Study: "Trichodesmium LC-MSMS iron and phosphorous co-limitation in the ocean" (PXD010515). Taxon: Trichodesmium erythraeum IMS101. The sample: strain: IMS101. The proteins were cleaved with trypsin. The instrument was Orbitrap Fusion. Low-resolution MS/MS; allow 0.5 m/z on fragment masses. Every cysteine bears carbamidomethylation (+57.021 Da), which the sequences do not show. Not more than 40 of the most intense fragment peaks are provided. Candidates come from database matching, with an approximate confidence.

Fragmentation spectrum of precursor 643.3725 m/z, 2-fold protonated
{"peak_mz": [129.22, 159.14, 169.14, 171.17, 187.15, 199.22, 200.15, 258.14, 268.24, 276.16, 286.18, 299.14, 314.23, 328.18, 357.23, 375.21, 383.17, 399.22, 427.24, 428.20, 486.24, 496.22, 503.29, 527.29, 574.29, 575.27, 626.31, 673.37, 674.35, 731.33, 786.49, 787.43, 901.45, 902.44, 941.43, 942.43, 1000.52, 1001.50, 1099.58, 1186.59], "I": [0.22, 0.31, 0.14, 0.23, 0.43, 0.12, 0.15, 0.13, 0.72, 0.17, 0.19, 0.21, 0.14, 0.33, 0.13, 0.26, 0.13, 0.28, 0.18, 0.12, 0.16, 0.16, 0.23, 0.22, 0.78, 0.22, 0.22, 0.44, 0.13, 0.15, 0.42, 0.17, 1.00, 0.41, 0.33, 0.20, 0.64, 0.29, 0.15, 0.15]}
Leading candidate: VSVVDLVAQVEK [99%]
Mass error: +1.2 ppm
Matched intensity: 72%
Bonds covered: 10 of 11
Protein match: Glyceraldehyde-3-phosphate dehydrogenase (Tery_4030, Q10XH6)
Location: 242-253
Species: Trichodesmium erythraeum
Order not fixed by the main ion series: E11-K12
Peaks accounted for: 159.14 (a2), 169.14 (b2-H2O), 187.15 (b2), 258.14 (a3 or y2-H2O), 268.24 (b3-H2O), 276.16 (y2), 286.18 (b3), 328.18 (y6-H2O(2+)), 357.23 (a4 or y3-H2O), 375.21 (y3), 486.24 (y4-NH3), 503.29 (y4), 574.29 (y5), 575.27 (y5+i), 673.37 (y6), 674.35 (y6+i), 786.49 (y7), 787.43 (y7+i), 901.45 (y8), 902.44 (y8+i), 1000.52 (y9), 1001.50 (y9+i), 1099.58 (y10), 1186.59 (y11)